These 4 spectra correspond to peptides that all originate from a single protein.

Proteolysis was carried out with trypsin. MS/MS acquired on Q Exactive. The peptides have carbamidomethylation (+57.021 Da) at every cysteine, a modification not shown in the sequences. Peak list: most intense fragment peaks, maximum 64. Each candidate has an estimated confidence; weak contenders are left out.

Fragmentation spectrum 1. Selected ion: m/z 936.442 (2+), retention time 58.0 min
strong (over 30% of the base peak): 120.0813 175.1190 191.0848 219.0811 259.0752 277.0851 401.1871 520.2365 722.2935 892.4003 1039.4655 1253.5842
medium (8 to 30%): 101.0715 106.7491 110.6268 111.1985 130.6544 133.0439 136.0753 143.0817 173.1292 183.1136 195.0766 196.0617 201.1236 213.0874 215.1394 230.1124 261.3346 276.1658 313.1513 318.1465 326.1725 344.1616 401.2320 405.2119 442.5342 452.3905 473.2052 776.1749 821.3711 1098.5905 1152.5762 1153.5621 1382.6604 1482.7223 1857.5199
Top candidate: EM(+15.99)ITQTIFAVSDDETR, 99%
Annotated peaks:
  1039.4655 y9
  259.0752 b2-H2O
  722.2935 y6
  277.0851 b2
  520.2365 y4
  120.0813 imm F
  175.1190 y1
  1253.5842 y11
  892.4003 y8
  405.2119 y3
  473.2052 b4-H2O
  326.1725 b3-CH4SO
  213.0874 b2-CH4SO
  821.3711 y7
  1152.5762 y10
  1482.7223 y13
  230.1124 int. TQ
  276.1658 y2
  215.1394 int. IT
  101.0715 imm Q

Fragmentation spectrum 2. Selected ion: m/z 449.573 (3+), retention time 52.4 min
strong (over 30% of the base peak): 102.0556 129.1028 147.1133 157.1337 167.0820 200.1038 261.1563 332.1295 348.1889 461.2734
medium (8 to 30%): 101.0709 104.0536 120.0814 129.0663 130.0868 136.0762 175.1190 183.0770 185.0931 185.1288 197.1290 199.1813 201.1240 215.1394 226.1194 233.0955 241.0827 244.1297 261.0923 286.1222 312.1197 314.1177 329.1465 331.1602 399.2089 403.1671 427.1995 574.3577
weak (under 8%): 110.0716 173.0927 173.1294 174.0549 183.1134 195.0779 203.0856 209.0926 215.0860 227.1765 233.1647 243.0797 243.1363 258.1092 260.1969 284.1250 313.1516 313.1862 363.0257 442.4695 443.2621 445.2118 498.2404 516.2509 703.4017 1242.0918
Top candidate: EMAIAQEIISNK, 99%
Annotated peaks:
  129.1028 y1-H2O
  348.1889 y3
  461.2734 y4
  147.1133 y1
  332.1295 b3
  261.1563 y2
  157.1337 int. AI-CO
  102.0556 a1
  200.1038 int. AQ
  130.0868 y1-NH3
  101.0709 imm Q
  185.1288 int. AI
  314.1177 b3-H2O
  574.3577 y5
  261.0923 b2
  329.1465 int. AQE
  244.1297 y2-NH3
  427.1995 b4-H2O
  199.1813 int. II-CO
  201.1240 int. IS
  233.0955 a2
  331.1602 y3-NH3
  104.0536 imm M
  215.1394 int. EI-CO
  258.1092 int. QE
  203.0856 int. MA
  243.1363 int. EI
  703.4017 y6
  227.1765 int. II
  498.2404 b5-H2O
  243.0797 b2-H2O
  173.1294 int. IS-CO
  445.2118 b4
  313.1862 int. IAQ
  516.2509 b5
  443.2621 y4-H2O
  183.1134 int. IS-H2O

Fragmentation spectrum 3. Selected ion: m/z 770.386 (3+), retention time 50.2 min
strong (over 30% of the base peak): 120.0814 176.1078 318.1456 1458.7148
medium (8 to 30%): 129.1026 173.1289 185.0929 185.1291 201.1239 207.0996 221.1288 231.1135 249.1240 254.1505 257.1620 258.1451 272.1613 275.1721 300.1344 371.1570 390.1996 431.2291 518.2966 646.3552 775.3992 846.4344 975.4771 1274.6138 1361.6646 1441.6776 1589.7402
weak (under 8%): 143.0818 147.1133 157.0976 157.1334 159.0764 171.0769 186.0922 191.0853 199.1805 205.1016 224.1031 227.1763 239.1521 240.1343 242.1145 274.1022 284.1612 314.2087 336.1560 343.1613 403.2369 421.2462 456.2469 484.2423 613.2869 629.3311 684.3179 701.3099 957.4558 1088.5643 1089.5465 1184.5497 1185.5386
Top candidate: FTSIIASMPSGEIEAEQKDQK, 99%
Annotated peaks:
  1458.7148 y13
  120.0814 imm F
  318.1456 b3-H2O
  231.1135 b2-H2O
  221.1288 a2
  173.1289 int. SI-CO
  371.1570 int. PSGE
  272.1613 int. IAS
  975.4771 y8
  846.4344 y7
  249.1240 b2
  258.1451 y2-NH3
  129.1026 y1-H2O
  254.1505 int. IAS-H2O
  275.1721 y2
  201.1239 int. SI
  431.2291 b4-H2O
  185.1291 int. IA
  1589.7402 y14
  257.1620 y2-H2O
  185.0929 int. PS
  1274.6138 y11
  1441.6776 y13-NH3
  518.2966 y4
  775.3992 y6
  390.1996 y3
  1361.6646 y12
  646.3552 y5
  484.2423 int. PSGEI
  1088.5643 y9
  157.0976 int. PS-CO
  314.2087 int. SII
  336.1560 b3
  274.1022 int. SGE
  957.4558 y8-H2O
  613.2869 int. PSGEIE
  199.1805 int. II-CO
  147.1133 y1
  629.3311 y5-NH3
  242.1145 int. PSG
  227.1763 int. II
  159.0764 int. AS
  224.1031 int. PSG-H2O
  157.1334 int. IA-CO

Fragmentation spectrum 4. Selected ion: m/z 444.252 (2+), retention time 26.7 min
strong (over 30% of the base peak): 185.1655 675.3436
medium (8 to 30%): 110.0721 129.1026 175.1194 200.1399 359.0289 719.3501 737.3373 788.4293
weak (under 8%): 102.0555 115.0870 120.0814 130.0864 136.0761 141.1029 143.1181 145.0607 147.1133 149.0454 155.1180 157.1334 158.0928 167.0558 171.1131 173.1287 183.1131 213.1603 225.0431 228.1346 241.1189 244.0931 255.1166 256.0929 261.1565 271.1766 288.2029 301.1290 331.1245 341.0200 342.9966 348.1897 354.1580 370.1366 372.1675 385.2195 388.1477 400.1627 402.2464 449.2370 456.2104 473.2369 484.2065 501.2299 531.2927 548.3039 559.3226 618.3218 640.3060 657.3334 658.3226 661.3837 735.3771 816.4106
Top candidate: VLGSENIR, 99%
Annotated peaks:
  675.3436 y6
  185.1655 a2
  788.4293 y7
  175.1194 y1
  618.3218 y5
  402.2464 y3
  213.1603 b2
  658.3226 y6-NH3
  657.3334 y6-H2O
  388.1477 int. GSEN
  385.2195 y3-NH3
  531.2927 y4
  271.1766 y2-NH3
  244.0931 int. EN
  158.0928 y1-NH3
  288.2029 y2
  171.1131 int. LG
  145.0607 int. GS
  102.0555 imm E
  331.1245 int. SEN
  143.1181 int. LG-CO
Likely also present: NLIVTSGGK, charge 2, m/z 444.76; its peaks: y1 147.1133, b2 228.1346, y3 261.1565, y4 348.1897, y5 449.2370, y6 548.3039

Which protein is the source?
Beta sliding clamp (HMPREF9195_00790, A0AA87TFA2, Treponema medium).

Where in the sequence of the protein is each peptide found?
EMAIAQEIISNK (13-24), FTSIIASMPSGEIEAEQKDQK (74-94), EMITQTIFAVSDDETR (137-152), VLGSENIR (330-337).

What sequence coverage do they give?
They cover 57 of 367 residues (16%).